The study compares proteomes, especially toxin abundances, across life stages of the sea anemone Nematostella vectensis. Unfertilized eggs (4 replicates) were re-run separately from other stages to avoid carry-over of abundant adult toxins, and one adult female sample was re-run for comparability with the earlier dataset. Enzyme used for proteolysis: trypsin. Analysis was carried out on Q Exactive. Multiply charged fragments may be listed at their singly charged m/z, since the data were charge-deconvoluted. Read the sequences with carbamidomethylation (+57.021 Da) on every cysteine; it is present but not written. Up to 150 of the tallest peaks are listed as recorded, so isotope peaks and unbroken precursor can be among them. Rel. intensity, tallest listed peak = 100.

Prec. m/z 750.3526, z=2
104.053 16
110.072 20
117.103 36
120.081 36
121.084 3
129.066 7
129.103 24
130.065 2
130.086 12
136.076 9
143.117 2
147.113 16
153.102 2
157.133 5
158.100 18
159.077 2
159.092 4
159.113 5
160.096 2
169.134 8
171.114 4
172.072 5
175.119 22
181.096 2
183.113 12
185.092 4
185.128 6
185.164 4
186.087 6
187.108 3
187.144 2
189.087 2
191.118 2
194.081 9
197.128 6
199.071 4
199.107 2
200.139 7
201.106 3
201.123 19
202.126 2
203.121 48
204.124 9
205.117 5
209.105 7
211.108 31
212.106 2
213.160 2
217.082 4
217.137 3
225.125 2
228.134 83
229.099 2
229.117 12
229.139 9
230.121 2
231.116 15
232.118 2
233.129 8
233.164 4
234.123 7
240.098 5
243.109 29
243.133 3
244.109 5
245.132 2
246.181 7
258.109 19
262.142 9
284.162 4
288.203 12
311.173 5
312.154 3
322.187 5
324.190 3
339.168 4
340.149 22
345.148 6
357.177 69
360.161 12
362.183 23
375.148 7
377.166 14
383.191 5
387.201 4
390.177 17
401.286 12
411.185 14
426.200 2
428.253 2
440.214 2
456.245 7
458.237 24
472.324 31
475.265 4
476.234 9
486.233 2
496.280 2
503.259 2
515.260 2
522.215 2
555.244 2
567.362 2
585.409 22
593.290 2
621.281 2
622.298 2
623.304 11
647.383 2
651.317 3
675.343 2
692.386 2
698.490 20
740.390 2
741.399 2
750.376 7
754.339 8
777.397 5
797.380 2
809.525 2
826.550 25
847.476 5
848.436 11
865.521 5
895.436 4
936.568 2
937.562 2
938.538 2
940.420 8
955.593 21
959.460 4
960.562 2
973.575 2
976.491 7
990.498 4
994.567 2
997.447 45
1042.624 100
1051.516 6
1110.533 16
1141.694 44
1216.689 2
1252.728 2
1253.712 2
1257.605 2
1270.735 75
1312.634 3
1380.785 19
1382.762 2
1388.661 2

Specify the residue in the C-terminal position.
Lysine (K).

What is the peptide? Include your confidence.
1. AGNFIGWMFVDDK (99%)

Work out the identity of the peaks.
147.113 = y1; 262.142 = y2; 377.166 = y3; 476.234 = y4; 623.304 = y5; 754.339 = y6; 940.420 = y7; 997.447 = y8; 1110.533 = y9; 1257.605 = y10; 129.066 = b2; 243.109 = b3; 390.177 = b4; 503.259 = b5; 129.103 = y1-H2O; 130.086 = y1-NH3; 486.233 = b5-NH3; 362.183 = a4; 475.265 = a5; 104.053 = imm M; 120.081 = imm F; 159.092 = imm W; 121.084 = imm F M+1

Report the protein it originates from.
Staphylococcal nuclease domain-containing protein 1 (NEMVEDRAFT_v1g183195, A7RXU0), residues 597 to 609.

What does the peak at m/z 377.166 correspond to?
At m/z 377.166: y3, corresponding to the last 3 residues (DDK), charge 1+.